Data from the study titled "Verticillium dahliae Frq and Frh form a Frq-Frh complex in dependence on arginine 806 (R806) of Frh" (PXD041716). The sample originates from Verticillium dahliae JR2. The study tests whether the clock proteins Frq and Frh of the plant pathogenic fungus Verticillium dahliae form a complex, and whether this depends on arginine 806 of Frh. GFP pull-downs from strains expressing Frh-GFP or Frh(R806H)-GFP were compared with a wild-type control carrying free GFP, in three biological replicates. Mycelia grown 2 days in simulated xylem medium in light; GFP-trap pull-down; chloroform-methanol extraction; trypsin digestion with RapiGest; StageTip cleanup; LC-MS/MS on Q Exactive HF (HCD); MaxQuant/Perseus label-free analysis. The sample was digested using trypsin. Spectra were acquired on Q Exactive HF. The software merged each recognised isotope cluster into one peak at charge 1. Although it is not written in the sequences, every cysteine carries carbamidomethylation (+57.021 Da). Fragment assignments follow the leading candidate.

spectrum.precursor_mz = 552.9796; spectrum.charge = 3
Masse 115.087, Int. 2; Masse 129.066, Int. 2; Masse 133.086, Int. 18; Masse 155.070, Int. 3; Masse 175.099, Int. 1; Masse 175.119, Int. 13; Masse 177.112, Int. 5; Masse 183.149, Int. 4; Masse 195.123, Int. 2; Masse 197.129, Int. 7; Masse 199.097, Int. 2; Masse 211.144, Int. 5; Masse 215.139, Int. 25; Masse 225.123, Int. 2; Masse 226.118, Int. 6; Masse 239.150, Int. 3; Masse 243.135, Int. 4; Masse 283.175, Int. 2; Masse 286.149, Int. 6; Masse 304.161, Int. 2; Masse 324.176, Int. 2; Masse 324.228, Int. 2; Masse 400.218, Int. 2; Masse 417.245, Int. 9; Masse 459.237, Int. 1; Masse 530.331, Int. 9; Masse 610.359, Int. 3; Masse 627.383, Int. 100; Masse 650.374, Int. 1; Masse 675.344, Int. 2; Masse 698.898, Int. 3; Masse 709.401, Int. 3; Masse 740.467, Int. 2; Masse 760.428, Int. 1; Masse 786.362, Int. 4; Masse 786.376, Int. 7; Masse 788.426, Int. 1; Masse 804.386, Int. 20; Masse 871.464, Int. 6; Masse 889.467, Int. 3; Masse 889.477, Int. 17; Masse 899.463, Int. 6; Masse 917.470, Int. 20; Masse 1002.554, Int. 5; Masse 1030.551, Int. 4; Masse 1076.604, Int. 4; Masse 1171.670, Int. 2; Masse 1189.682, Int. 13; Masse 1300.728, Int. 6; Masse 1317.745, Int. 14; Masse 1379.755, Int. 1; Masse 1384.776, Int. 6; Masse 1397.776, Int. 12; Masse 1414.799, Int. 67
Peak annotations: no ion series assigned
Possible sequences: no confident match
Neutral mass: 1655.917 Da